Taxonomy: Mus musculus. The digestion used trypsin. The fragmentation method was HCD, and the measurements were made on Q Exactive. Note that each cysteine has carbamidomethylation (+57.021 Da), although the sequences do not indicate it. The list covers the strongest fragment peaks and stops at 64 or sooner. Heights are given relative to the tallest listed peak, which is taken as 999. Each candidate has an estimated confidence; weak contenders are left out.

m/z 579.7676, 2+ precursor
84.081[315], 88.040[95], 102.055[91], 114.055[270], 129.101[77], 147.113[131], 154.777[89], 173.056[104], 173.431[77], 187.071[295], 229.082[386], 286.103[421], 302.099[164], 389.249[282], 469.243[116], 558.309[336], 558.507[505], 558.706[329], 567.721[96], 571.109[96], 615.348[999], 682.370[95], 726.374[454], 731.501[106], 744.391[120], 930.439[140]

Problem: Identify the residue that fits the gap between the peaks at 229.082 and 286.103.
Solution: The gap equals 57.021 and corresponds to glycine (G), which has a residue mass of 57.021.

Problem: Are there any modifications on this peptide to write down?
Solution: Reportable modification: yes; acetylation on the N-terminus and a diglycine remnant of ubiquitin on K8.

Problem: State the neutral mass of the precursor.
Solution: 1157.521 Da, calculated as (m/z − 1.00728) × 2.

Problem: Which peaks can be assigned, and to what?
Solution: 147.113 (y1), 389.249 (y2), 615.348 (y4), 744.391 (y5), 114.055 (b1), 229.082 (b2), 286.103 (b3), 129.101 (y1-H2O), 726.374 (y5-H2O), 173.056 (internal DG), 187.071 (internal GE), 302.099 (internal DGE), 469.243 (internal PEK(+114.04)), 84.081 (imm(K-NH3)), 88.040 (imm(D)), 102.055 (imm(E))

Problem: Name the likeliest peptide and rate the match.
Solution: (+42.01)-ADGEEPEK(+114.04)K (prob. 99%)

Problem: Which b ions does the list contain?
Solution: b1, b2 and b3.

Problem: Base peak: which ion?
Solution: The ion y4 gives the peak at m/z 615.348; it corresponds to the last 4 residues (PEKK), charge 1+.